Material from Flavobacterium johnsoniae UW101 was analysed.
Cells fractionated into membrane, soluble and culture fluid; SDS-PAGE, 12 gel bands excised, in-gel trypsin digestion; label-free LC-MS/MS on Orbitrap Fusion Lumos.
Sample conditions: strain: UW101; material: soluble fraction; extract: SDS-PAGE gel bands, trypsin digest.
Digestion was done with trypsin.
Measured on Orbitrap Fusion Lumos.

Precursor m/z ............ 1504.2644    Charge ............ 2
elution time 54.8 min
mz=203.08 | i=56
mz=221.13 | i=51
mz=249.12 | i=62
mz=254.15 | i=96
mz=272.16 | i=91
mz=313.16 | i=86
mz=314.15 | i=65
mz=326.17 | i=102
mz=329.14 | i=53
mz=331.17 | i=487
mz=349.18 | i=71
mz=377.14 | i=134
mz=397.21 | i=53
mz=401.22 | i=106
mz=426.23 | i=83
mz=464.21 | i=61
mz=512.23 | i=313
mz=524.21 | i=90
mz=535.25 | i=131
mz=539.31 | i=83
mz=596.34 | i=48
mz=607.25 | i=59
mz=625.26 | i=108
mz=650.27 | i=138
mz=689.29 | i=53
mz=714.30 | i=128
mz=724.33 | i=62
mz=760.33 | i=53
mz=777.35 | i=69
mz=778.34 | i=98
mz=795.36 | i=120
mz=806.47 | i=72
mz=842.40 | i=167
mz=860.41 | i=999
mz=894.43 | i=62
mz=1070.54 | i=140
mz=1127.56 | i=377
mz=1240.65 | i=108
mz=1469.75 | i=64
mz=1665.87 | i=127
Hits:
1. AVTFFNDVLSFTPVTQLGPIPLDADW[Oxidation]K	0.75
Identified fragments:
internal TF-CO: 221.13
internal TF: 249.12
b3-H2O: 254.15
b3: 272.16
internal PLD: 326.17
internal NDV: 329.14
y2-H2O: 331.17
y2: 349.18
internal FND: 377.14
internal PLDA: 397.21
b4-H2O: 401.22
internal PVTQ: 426.23
y3: 464.21
internal PLDAD: 512.23
internal FFND: 524.21
y4: 535.25
internal PVTQL: 539.31
internal PVTQLG: 596.34
y5: 650.27
internal PLDADW[Oxidation]: 714.30
b7-H2O: 777.35
b7-NH3: 778.34
b7: 795.36
y7-H2O: 842.40
y7: 860.41
b8: 894.43
y9: 1070.54
y10: 1127.56
y11: 1240.65
y13: 1469.75
y15: 1665.87